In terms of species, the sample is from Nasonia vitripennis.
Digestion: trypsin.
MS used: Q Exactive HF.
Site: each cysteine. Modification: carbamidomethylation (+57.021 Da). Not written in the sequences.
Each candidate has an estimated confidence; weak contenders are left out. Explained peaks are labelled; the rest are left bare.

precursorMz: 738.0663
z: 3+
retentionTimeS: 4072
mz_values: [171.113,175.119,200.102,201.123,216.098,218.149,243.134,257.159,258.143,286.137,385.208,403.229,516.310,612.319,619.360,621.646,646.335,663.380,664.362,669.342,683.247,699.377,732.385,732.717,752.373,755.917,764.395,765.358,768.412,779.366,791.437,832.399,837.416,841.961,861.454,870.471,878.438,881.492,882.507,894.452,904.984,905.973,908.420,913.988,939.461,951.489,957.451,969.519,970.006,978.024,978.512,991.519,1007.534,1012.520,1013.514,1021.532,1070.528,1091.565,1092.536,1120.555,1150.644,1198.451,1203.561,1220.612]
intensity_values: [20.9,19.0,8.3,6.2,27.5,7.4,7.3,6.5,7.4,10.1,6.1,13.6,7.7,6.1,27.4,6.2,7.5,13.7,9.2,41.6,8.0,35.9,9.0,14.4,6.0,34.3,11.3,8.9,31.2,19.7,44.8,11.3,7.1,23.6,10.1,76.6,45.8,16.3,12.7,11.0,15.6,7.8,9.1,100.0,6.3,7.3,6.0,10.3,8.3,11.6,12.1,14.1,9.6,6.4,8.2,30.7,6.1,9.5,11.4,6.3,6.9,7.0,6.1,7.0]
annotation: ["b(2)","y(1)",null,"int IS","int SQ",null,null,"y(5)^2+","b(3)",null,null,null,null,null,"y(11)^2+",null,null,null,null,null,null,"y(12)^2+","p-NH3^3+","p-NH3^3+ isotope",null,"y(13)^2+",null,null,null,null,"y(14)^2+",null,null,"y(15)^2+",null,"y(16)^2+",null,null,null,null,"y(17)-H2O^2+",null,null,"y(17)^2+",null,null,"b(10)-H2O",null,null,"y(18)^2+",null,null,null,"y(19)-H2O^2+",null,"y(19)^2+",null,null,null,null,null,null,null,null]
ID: GISQSGTALCPWALTRPGLAR (prob. 90%)
Modified residues: only the fixed ones | Intensity explained: 51% | Backbone bonds with an ion: 11 of 20 | Residues the ladder does not order: G1-I2, P11-R16, P17-A20
Probable co-eluting peptide: LGEHNIDVLEGNEQFINAAK/3 at m/z 737.71, with 218.15 -> y(2); 403.23 -> y(4); 516.31 -> y(5); 663.38 -> y(6); 779.37 -> b(7); 878.44 -> b(8); 991.52 -> b(9); 1120.56 -> b(10)